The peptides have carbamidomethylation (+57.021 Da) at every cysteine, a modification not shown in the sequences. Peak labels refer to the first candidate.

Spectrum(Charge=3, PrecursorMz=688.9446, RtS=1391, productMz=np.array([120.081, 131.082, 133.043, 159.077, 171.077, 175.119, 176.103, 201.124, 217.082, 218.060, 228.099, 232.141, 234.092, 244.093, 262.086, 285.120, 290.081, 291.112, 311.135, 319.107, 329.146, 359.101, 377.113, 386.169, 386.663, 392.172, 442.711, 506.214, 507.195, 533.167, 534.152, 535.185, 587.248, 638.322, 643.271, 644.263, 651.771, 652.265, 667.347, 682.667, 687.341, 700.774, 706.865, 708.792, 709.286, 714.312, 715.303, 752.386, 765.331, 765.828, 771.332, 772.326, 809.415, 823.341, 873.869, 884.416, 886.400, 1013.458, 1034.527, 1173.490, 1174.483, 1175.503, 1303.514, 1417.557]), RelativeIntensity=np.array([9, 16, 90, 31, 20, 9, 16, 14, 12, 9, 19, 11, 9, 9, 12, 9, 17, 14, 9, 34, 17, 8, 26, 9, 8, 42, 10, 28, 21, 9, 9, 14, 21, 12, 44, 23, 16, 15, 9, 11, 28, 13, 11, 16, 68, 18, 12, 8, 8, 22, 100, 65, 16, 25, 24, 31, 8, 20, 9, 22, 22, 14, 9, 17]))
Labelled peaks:
131.082 a2
133.043 Imm-C(cam)
159.077 b2
175.119 y1
217.082 int(TD)
218.060 int(GC)
232.141 y2
234.092 int(CT-CO)
262.086 int(CT)
290.081 int(EC)
291.112 a3
319.107 b3
359.101 int(CTD-H2O)
377.113 int(CTD)
386.169 y7^2
392.172 y3
442.711 y8^2
506.214 y4
534.152 int(N[Deamidated]ECE)
535.185 b5
587.248 y10^2
643.271 y5
651.771 y11^2
700.774 y12-NH3^2
709.286 y12^2
714.312 y6
765.828 y13^2
771.332 y7
823.341 y14^2
873.869 y15^2
884.416 y8
1013.458 y9
1173.490 y10
1417.557 y12
Ranking:
1. TGCTDIN[Deamidated]ECEIGAHNCGR, probable
Modifications: deamidation on N7
Elemental formula: C78H125N27O33S3
Calculated monoisotopic mass: 2063.8095 Da
Precursor error: +1.2 ppm
Species: Mus musculus
Precursor neutral mass: 2063.812 Da
Residues the ladder does not order: T1-G2

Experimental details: The sample was sourced from Mus musculus. Proteolysis was carried out with trypsin. Note that the instrument was LTQ Orbitrap Velos.